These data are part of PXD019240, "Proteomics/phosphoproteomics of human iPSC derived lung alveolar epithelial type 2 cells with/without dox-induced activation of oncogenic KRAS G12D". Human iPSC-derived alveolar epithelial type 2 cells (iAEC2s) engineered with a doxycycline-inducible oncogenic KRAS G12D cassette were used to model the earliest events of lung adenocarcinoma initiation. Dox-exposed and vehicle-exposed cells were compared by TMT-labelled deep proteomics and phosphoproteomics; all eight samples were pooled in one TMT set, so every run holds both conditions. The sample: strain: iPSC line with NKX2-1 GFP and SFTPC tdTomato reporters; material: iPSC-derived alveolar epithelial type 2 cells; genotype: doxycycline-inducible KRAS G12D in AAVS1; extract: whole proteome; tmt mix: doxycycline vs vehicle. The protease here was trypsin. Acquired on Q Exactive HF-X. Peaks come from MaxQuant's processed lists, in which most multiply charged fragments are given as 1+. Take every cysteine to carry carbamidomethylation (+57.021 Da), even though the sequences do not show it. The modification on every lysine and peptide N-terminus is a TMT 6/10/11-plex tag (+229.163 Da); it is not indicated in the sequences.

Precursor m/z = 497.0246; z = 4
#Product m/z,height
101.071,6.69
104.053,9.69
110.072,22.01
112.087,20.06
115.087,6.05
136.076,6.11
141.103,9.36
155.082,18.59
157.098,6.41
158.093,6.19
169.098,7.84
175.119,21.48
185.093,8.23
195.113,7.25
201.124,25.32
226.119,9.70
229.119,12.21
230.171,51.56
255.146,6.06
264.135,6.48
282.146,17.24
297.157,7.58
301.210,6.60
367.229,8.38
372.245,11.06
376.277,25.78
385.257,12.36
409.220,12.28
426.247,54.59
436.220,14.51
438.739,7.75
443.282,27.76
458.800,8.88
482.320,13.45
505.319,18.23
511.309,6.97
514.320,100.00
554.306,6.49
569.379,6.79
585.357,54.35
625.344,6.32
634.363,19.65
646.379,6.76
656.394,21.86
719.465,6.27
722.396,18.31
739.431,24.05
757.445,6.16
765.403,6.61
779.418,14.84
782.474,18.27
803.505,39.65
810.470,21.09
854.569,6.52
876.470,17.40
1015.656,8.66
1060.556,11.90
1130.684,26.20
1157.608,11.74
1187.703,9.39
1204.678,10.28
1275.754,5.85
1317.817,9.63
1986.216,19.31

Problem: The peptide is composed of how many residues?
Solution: Peptide length = 20 residues.

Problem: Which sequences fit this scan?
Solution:
* AAAAAATAPPSPGPAQPGPR [0.99]

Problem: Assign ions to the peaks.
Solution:
b4: 514.320
y4: 426.247
b5: 585.357
intact tag: 230.171
b3: 443.282
b7-H2O: 739.431
b6: 656.394
y1: 175.119
b8-H2O: 810.470
R-NH3 immonium: 112.087
int. PG: 155.082
y7: 722.396
y9: 876.470
int. PPS: 282.146
y8: 779.418
int. PPSPG: 436.220
y4-NH3: 409.220
y11: 1060.556
y12: 1157.608
b2: 372.245
int. QP: 226.119
int. AP-CO: 141.103
int. PS: 185.093
int. AP: 169.098
y9^2+: 438.739
int. PAQ: 297.157
int. PP: 195.113
Q immonium: 101.071
b1: 301.210
y5: 554.306
int. PPS-H2O: 264.135
int. PS-CO: 157.098
y6: 625.344
y1-NH3: 158.093
b7: 757.445
y2-NH3: 255.146

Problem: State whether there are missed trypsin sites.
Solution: Missed sites: 0.